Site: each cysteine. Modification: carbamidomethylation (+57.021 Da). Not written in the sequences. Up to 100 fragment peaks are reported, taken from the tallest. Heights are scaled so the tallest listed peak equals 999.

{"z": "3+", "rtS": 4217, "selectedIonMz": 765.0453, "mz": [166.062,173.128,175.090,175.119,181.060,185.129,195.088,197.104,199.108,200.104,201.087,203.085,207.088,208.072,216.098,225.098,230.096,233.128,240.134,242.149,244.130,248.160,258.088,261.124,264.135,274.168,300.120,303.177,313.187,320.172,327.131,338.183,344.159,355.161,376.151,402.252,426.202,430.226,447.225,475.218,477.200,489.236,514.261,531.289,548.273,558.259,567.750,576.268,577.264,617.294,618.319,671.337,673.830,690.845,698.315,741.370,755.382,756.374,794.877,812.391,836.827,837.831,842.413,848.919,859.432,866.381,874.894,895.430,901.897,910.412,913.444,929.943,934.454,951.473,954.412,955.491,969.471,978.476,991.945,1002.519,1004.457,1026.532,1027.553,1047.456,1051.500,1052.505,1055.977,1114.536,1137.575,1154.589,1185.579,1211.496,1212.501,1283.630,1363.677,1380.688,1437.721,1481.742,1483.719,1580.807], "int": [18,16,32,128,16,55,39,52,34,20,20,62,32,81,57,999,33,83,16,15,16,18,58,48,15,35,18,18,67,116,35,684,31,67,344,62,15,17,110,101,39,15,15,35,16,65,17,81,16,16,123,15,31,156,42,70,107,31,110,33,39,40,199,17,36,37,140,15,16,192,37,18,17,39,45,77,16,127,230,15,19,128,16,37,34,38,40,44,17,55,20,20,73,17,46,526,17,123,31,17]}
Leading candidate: SHLPYDVTPEQALSHSEVQR
Estimated probability: 0.99
Competing matches: n/a
Chemical formula: C99H153N29O34
Precursor error: +0.3 ppm
Share of listed intensity explained: 68%
Bond coverage: 17 of 19
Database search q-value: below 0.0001
Protein: IQ motif containing GTPase activating protein 3 (Iqgap3, F8VQ29)
Taxon: Mus musculus
Residues the ladder does not order: S1-H2, Y5-D6
Peak assignments: y1 at 175.119, int(AL) at 185.129, a2 at 197.104, int(TP) at 199.108, int(QA) at 200.104, b2-18 at 207.088, b2 at 225.098, int(PY-28) at 233.128, int(PY) at 261.124, y2 at 303.177, int(QAL) at 313.187, b3-18 at 320.172, b3 at 338.183, int(PEQ) at 355.161, int(PYD) at 376.151, y3 at 402.252, int(PYDV) at 475.218, int(LPYD) at 489.236, y4-17 at 514.261, y4 at 531.289, int(PYDVT) at 576.268, y5 at 618.319, y12(2+) at 690.845, y13(2+) at 741.370, y6 at 755.382, b7 at 812.391, y7 at 842.413, b8-18 at 895.430, b8 at 913.444, y16(2+) at 929.943, y8 at 955.491, y17-18(2+) at 969.471, y17(2+) at 978.476, y9 at 1026.532, b19-17(2+) at 1051.500, y10-17 at 1137.575, y10 at 1154.589, y11 at 1283.630, y12-17 at 1363.677, y12 at 1380.688, y13 at 1481.742, y14 at 1580.807

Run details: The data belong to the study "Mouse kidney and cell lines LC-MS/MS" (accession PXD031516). The sample derives from Mus musculus. The study characterises ZNG1 (a COG0523 GTPase) as a zinc metallochaperone that activates the zinc metalloprotease METAP1 and regulates cellular zinc homeostasis. Mouse tissues from wild-type and Zng1 knockout mice, some fed a low-zinc diet, were analysed by shotgun and targeted or data-independent proteomics. Only a single wild-type run is deposited here. The proteins underwent trypsin digestion. Spectra were acquired by HCD fragmentation.